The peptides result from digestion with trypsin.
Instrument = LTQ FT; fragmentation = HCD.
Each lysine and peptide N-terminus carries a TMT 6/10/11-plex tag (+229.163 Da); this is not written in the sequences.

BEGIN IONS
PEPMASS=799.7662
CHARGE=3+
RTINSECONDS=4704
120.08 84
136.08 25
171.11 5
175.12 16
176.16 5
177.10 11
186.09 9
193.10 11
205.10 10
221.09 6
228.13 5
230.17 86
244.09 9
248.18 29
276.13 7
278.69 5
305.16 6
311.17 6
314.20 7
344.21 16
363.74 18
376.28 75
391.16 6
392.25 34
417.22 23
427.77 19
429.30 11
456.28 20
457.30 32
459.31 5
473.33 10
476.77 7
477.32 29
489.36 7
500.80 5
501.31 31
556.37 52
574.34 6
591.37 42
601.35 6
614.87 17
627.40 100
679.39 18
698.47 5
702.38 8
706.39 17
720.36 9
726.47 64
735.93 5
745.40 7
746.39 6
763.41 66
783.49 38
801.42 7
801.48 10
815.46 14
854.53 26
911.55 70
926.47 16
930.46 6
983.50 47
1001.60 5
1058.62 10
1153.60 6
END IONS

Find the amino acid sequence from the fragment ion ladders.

The uncharged mass of the precursor at m/z 799.7662 (3+) is 2396.277 Da.

Series: y; read from: C-terminus; start: water plus a proton (19.018):
y1 376.28: +357.26 = K(+229.16)
y2 477.32: +101.04 = T
y3 591.37: +114.05 = N
y4 706.39: +115.02 = D
y5 763.41: +57.02 = G
y6 926.47: +163.06 = Y
y7 983.50: +57.03 = G
y9 1153.60: +170.10 = a gap (could be A + V, or G + L/I, in either order)
The gap from the last y ion to the whole peptide (MH+) is 1243.68, which corresponds to a stretch that the mass alone does not identify

The b ladder begins at 1.007 (a proton) and is read from the N-terminus:
b1 344.21: +343.20 = N with the terminal +229.16
b2 457.30: +113.09 = L/I
b3 556.37: +99.07 = V
b4 627.40: +71.03 = A
b5 726.47: +99.07 = V
b6 783.49: +57.02 = G
b7 854.53: +71.04 = A
b8 911.55: +57.02 = G
b9 1058.62: +147.07 = F

Between the cleavages of b 1058.62 and y 1153.60, by the precursor mass: 186.07 = a gap (could be W, or A + D, or E + G, in either order)

Together the steps give NLVAVGAGF<186.07><170.10>GYGDNTK, with each open stretch written as its mass. Mass does not tell L from I, so L stands for either.

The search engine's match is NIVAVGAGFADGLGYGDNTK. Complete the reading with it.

186.07: AD, 186.064 by calculation
170.10: GL, 170.106 by calculation
The peptide's calculated mass is 2396.274 Da.

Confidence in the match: very high, 99%
Assignments:
mz,ion
627.40,b4
230.17,intact tag
120.08,immonium F
376.28,y1
911.55,b8
763.41,y5
726.47,b5
556.37,b3
983.50,y7
591.37,y3
783.49,b6
457.30,b2
477.32,y2
854.53,b7
136.08,immonium Y
706.39,y4
344.21,b1
926.47,y6
429.30,a2
193.10,int GY-CO
177.10,int GF-CO
1058.62,b9
205.10,int GF
244.09,int ADG
186.09,int GAG
276.13,int AGF
745.40,y5-H2O
574.34,y3-NH3
221.09,int GY
391.16,int GFAD
746.39,y5-NH3
1153.60,y9
228.13,int AVG
698.47,a5
171.11,int VA
459.31,y2-H2O